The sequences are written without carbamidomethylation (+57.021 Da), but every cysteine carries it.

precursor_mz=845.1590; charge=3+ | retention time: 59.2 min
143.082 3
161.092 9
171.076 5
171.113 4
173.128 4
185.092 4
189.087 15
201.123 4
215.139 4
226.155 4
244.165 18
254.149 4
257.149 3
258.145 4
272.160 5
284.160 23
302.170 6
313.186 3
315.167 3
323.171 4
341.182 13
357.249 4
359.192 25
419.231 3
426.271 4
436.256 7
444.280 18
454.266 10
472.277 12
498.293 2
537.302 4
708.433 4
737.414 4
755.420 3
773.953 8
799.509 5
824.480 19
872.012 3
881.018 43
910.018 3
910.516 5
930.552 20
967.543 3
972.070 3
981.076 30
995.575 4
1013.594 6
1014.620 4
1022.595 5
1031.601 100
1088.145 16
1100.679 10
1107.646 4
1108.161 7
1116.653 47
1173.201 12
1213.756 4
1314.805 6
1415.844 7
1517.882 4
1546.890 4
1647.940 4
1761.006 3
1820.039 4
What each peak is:
* 244.165 = y2
* 357.249 = y3
* 444.280 = y4
* 799.509 = y7
* 1100.679 = y10
* 1213.756 = y11
* 1314.805 = y12
* 1415.844 = y13
* 708.433 = y13²⁺
* 1546.890 = y14
* 773.953 = y14²⁺
* 1647.940 = y15
* 824.480 = y15²⁺
* 881.018 = y16²⁺
* 930.552 = y17²⁺
* 981.076 = y18²⁺
* 1031.601 = y19²⁺
* 1088.145 = y20²⁺
* 1116.653 = y21²⁺
* 1173.201 = y22²⁺
* 189.087 = b2
* 302.170 = b3
* 359.192 = b4
* 472.277 = b5
* 226.155 = y2-H2O
* 426.271 = y4-H2O
* 872.012 = y16-H2O²⁺
* 972.070 = y18-H2O²⁺
* 1022.595 = y19-H2O²⁺
* 1107.646 = y21-H2O²⁺
* 171.076 = b2-H2O
* 284.160 = b3-H2O
* 341.182 = b4-H2O
* 454.266 = b5-H2O
* 755.420 = b8-H2O
* 161.092 = a2
* 171.113 = int. LG
* 173.128 = int. SL-CO
* 201.123 = int. SL
* 215.139 = int. IT
* 254.149 = int. GIT-H2O
* 258.145 = int. SLG
* 272.160 = int. GIT
Best candidate: TSLGITTVLTMTTLSTIARKSLPK
Est. probability: 0.99
Modifications: none
Molecular formula: C111H201N29O35S
Mass error: -0.4 ppm
Cleavages seen: 17 of 23
Neutral mass: 2532.455 Da

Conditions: The biological material was derived from Homo sapiens. The sample was digested using trypsin. Ion dissociation was performed by HCD.